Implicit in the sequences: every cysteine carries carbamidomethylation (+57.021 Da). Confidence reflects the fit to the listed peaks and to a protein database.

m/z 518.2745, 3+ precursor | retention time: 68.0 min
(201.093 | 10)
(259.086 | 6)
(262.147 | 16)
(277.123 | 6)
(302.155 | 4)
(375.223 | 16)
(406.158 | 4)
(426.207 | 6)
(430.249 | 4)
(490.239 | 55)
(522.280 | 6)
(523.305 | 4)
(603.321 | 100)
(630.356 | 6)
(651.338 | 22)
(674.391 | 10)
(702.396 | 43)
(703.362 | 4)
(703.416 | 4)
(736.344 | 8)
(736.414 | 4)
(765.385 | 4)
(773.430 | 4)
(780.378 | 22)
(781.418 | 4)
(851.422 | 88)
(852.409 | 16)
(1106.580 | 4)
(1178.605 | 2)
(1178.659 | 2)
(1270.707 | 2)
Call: RFADLVAEEFIDK [almost certain]
Formula: C71H109N17O22
Calculated mass: 1551.7933 Da
Mass error: +5.4 ppm
Share of listed intensity explained: 74%
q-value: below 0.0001
Precursor neutral mass: 1551.802 Da
Order taken from the database: R1-D4, E9-F10, I11-K13
Peak identities: 603.321 is b5 | 851.422 is y7 | 490.239 is b4 | 702.396 is b6 | 651.338 is y5 | 780.378 is y6 | 375.223 is y3 | 426.207 is y7++ | 406.158 is internal-EEF | 773.430 is b7 | 1178.605 is b10

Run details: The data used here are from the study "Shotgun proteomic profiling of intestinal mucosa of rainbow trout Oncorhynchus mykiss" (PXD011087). Sample origin: Oncorhynchus mykiss. Sample conditions: material: posterior intestinal mucosa; treatment: mock exposure (sterile tryptic soya broth); time: 3 days post exposure; extract: FASP tryptic digest. Digestion enzyme: trypsin. Analysis was carried out on TripleTOF 5600.